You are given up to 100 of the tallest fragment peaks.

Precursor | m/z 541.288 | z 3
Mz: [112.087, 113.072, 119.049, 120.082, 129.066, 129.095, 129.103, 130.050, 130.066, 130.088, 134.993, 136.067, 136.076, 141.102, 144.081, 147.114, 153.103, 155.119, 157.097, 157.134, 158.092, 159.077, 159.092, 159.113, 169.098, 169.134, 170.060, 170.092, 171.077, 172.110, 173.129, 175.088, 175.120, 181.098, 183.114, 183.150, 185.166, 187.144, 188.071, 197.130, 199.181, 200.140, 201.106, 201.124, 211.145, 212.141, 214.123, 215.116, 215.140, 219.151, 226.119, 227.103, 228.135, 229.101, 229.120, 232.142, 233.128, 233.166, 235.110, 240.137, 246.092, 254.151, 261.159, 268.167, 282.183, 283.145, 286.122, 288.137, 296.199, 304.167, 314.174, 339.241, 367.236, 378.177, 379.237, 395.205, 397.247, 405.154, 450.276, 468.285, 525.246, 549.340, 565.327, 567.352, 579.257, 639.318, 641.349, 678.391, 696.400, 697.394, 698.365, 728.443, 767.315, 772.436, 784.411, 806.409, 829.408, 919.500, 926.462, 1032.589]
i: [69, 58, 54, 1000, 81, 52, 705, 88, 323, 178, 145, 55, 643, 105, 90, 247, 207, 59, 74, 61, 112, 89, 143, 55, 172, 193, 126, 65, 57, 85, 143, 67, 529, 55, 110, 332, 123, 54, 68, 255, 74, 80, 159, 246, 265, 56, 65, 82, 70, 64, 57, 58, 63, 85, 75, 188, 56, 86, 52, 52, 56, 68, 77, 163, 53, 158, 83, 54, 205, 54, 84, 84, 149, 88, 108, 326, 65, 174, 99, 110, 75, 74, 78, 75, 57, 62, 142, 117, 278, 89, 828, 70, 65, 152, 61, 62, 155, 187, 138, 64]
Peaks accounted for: 175.120 -> y1 +R, 232.142 -> y2 +G, 395.205 -> y3 +Y, 641.349 -> y5 +VF, 698.365 -> y6 +G, 829.408 -> y7 +M, 926.462 -> y8 +P, 169.098 -> b2 +AP, 268.167 -> b3 +V, 367.236 -> b4 +V, 468.285 -> b5 +T, 567.352 -> b6 +V, 696.400 -> b7 +E, 158.092 -> y1-NH3, 215.116 -> y2-NH3, 378.177 -> y3-NH3, 525.246 -> y4-NH3, 450.276 -> b5-H2O, 549.340 -> b6-H2O, 678.391 -> b7-H2O, 141.102 -> a2, 339.241 -> a4, 286.122 -> PMG internal, 296.199 -> PVV internal, 304.167 -> GVF internal, 397.247 -> PVVT internal, 112.087 -> immonium R-NH3, 120.082 -> immonium F, 136.076 -> immonium Y
Match: APVVTVEPMGVFYGR (prob. 99%)
Theoretical neutral mass: 1620.8334 Da
Matched intensity: 44%
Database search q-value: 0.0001
Observed mass: 1620.842 Da

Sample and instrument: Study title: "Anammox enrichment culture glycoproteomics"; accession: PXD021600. Species in the dataset: Candidatus Kuenenia stuttgartensis and Candidatus Brocadia sapporoensis. Recorded for this sample: material: enrichment culture biomass. Enzyme: trypsin. Measured on Q Exactive (HCD).